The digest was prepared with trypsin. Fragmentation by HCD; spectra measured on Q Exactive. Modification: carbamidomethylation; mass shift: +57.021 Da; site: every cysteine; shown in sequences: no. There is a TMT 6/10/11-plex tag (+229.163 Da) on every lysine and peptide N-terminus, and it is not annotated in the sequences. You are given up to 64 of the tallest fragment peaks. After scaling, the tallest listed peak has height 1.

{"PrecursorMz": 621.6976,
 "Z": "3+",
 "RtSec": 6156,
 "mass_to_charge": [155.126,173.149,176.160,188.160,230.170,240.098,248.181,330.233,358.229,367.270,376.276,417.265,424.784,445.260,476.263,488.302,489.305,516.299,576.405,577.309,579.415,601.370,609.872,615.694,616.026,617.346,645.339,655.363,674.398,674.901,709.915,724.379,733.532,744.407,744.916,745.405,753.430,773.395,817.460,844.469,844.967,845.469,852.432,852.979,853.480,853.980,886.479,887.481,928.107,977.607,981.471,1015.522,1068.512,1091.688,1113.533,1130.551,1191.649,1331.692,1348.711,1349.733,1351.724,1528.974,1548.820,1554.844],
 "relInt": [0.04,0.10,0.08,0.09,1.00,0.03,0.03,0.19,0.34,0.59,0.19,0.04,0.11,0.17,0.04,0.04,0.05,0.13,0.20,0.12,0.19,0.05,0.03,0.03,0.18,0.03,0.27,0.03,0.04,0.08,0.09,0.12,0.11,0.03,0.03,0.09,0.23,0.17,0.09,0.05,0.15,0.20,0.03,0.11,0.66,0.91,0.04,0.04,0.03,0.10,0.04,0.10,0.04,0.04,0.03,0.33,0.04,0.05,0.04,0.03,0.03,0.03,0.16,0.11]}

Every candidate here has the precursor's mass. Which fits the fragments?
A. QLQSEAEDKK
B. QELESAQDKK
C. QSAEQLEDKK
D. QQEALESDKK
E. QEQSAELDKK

Which one? C, QSAEQLEDKK. Looking at matched b and y ions, we get 12 for A, 10 for B, 19 for C, 9 for D and 10 for E.

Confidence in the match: 99%
Identified fragments:
| m/z | ion |
|---|---|
| 230.17 | tag ion |
| 367.27 | y2^2+ |
| 358.23 | b1 |
| 1130.55 | b8 |
| 645.34 | b4 |
| 753.43 | y9^2+ |
| 330.23 | a1 |
| 376.28 | y1 |
| 616.03 | precursor-NH3^3+ |
| 773.40 | b5 |
| 445.26 | b2 |
| 516.30 | b3 |
| 424.78 | y3^2+ |
| 733.53 | y2 |
| 1015.52 | b7 |
| 977.61 | y4 |
| 745.41 | a5 |
| 709.92 | y8^2+ |
| 489.31 | y4^2+ |
| 674.40 | y7^2+ |
| 887.48 | b6 iso1 |
| 417.27 | a2 |
| 886.48 | b6 |
| 488.30 | a3 |
| 615.69 | precursor-H2O^3+ |
| 1113.53 | b8-NH3 |
| 744.92 | y9-NH3^2+ |
| 617.35 | a4 |
| 744.41 | b9^2+ |
| 609.87 | y6^2+ |